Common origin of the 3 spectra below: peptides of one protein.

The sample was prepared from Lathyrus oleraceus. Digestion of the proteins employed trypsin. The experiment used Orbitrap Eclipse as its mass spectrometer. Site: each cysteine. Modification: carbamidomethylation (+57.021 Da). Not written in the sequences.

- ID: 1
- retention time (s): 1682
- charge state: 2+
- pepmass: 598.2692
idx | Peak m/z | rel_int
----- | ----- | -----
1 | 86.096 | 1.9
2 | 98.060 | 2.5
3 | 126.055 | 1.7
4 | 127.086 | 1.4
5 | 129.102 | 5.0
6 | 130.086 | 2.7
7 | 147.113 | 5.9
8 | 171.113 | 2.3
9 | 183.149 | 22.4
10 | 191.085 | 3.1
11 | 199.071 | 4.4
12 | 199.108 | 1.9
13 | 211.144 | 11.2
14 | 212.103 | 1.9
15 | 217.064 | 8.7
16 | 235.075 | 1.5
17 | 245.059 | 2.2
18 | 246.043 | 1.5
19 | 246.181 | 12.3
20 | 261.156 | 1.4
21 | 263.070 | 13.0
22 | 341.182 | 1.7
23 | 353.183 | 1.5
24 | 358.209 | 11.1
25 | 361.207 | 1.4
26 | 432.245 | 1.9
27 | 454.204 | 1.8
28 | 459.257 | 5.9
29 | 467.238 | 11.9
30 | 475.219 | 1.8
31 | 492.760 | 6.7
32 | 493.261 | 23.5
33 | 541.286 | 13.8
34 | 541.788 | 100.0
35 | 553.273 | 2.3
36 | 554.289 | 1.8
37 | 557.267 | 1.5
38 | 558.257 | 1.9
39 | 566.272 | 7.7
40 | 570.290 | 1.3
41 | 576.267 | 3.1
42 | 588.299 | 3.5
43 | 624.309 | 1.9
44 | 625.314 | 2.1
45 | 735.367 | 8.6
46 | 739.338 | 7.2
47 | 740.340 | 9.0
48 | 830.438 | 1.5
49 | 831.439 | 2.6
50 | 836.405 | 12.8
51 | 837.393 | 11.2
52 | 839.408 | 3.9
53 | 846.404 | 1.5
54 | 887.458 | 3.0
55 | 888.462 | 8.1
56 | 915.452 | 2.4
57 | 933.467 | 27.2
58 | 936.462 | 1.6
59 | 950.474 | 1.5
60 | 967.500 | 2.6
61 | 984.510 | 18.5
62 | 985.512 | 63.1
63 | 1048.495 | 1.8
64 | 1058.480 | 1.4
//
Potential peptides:
* M[Oxidation]DPTFETPNK, firm, 99%
Fragment matches:
129.102: y1-H2O
130.086: y1-NH3
147.113: y1
199.071: b2-CH4SO
235.075: a2
245.059: b2-H2O
261.156: y2
263.070: b2
341.182: y3-NH3
358.209: y3
459.257: y4
467.238: y8 2+
475.219: int(PTFE)
566.272: p-CH4SO 2+
570.290: y5-H2O
576.267: int(PTFET)
588.299: y5
735.367: y6
915.452: y8-H2O
933.467: y8
1048.495: y9
Another precursor seems to contribute: LPPGGGGQVADVK (2+, m/z 597.83): b2 211.144, y2 246.181, y3 361.207, y4 432.245, y9 830.438, y10 887.458, y11 984.510

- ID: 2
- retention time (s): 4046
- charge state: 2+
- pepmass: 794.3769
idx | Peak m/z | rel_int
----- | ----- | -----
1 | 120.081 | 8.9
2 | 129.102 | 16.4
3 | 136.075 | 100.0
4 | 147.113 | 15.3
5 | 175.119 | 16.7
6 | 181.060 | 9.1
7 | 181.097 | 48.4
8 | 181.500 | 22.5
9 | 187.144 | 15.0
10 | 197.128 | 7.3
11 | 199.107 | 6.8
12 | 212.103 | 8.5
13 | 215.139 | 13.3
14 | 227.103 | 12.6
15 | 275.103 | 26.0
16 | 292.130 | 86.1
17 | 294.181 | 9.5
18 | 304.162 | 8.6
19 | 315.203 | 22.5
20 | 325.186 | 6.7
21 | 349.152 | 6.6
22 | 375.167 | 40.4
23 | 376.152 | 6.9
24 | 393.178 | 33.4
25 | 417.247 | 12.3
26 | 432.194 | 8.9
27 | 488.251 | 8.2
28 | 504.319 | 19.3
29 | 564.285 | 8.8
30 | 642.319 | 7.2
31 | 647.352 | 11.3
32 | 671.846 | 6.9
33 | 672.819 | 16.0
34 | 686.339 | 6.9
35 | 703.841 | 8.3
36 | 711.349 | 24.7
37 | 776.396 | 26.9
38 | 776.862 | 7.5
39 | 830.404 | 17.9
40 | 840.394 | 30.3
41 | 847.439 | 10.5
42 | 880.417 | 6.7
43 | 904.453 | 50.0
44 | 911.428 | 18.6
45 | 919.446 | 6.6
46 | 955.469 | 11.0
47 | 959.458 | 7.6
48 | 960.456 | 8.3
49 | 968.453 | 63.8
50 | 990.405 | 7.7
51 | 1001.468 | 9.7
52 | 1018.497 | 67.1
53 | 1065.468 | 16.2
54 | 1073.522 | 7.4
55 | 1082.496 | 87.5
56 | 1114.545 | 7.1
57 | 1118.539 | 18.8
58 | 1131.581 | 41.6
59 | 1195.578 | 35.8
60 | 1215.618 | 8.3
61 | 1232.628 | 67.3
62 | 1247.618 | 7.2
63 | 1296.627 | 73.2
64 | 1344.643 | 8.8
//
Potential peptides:
* YQTLNGAEFM[Oxidation]LER, firm, 99%
Fragment matches:
120.081: imm. F
136.075: imm. Y
175.119: y1
187.144: int(TL-CO)
197.128: int(TL-H2O)
215.139: int(TL)
275.103: b2-NH3
292.130: b2
304.162: y2
375.167: b3-H2O
376.152: b3-NH3
393.178: b3
417.247: y3
488.251: b4-H2O
564.285: y4
647.352: y5-CH4SO
703.841: y12-H2O 2+
711.349: y5
776.396: y6-CH4SO
840.394: y6
904.453: y8-CH4SO
911.428: y7
968.453: y8
1018.497: y9-CH4SO
1065.468: y9-NH3
1082.496: y9
1131.581: y10-CH4SO
1195.578: y10
1232.628: y11-CH4SO
1296.627: y11

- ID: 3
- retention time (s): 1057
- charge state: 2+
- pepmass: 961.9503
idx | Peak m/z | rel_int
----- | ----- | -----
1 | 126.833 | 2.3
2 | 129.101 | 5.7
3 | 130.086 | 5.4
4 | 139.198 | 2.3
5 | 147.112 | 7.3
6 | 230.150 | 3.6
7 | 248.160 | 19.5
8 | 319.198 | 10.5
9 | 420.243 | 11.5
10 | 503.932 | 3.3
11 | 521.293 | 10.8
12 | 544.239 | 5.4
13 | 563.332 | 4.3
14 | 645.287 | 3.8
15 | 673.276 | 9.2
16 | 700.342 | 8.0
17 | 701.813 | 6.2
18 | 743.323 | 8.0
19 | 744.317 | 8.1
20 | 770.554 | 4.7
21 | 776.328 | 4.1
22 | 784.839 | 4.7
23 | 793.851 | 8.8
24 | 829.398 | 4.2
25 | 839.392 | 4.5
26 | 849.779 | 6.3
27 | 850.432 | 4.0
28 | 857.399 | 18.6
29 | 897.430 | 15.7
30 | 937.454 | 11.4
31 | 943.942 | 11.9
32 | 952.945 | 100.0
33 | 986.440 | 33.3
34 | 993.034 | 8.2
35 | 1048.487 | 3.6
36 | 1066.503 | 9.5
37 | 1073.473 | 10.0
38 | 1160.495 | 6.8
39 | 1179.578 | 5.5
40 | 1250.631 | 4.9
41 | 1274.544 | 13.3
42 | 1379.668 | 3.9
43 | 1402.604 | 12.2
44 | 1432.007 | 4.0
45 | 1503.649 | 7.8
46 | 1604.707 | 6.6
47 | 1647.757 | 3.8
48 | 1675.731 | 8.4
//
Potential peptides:
* EREEEALESSNQTTATK, firm, 99%
Fragment matches:
129.101: y1-H2O
130.086: y1-NH3
147.112: y1
230.150: y2-H2O
248.160: y2
319.198: y3
420.243: y4
521.293: y5
544.239: b4
645.287: a5
673.276: b5
701.813: b12 2+
743.323: b13-H2O 2+
744.317: b6
793.851: b14-H2O 2+
839.392: b7-H2O
850.432: y8
857.399: b7
897.430: y16 2+
937.454: y9
952.945: p-H2O 2+
986.440: b8
1048.487: y10-H2O
1066.503: y10
1073.473: b9
1160.495: b10
1179.578: y11
1250.631: y12
1274.544: b11
1379.668: y13
1402.604: b12
1503.649: b13
1604.707: b14
1675.731: b15

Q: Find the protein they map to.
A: Cis-prenyltransferase (KIW84_033875, A0A9D4XXT6, Pisum sativum).

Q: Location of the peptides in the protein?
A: MDPTFETPNK (178-187), YQTLNGAEFMLER (210-222), EREEEALESSNQTTATK (279-295).

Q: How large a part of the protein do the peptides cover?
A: Coverage = 40/295 residues = 14%.